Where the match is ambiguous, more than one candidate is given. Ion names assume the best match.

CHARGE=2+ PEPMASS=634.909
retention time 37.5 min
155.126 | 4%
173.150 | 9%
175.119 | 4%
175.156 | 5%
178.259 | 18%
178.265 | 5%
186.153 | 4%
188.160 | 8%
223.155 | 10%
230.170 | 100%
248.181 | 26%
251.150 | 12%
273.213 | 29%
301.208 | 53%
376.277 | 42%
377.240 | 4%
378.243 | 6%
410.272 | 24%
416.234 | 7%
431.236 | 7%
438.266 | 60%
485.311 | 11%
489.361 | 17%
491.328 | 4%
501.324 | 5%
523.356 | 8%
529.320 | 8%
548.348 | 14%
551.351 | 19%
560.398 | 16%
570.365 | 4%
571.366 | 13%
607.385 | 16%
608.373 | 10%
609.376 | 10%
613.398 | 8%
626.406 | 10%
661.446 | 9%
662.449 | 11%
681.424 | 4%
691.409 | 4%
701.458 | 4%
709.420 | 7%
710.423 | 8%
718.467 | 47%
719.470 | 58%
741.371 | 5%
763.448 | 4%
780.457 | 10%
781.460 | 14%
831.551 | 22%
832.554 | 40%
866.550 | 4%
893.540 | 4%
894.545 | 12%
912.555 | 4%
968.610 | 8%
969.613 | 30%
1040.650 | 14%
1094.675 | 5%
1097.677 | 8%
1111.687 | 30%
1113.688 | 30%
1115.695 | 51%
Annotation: 376.277 (y1), 489.361 (y2), 560.398 (y3), 661.446 (y4), 718.467 (y5), 831.551 (y6), 968.610 (y7), 301.208 (b1), 438.266 (b2), 551.351 (b3), 608.373 (b4), 709.420 (b5), 780.457 (b6), 893.540 (b7), 691.409 (b5-H2O), 273.213 (a1), 410.272 (a2), 523.356 (a3), 681.424 (a5), 230.170 (cleaved tag)
Rank 1: (tmt)-AHLGTALK(tmt)
P(correct): 0.99
Could also be: none close
Modified residues: a TMT 6/10/11-plex tag on the N-terminus and a TMT 6/10/11-plex tag on K8 | Calculated mass: 1267.8018 Da | Intensity explained: 47% | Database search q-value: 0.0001 | Measured neutral mass: 1267.803 Da | Stretches of unproven order: none

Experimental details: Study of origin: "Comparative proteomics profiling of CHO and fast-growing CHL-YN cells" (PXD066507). Source species: Cricetulus griseus. The sample: tmt channels: CHO-K1-IgG cells, CHL-YN-IgG cells, lung tissue (triplicates); fraction: 24. Digestion protease: trypsin. Measured on Orbitrap Fusion Lumos (HCD).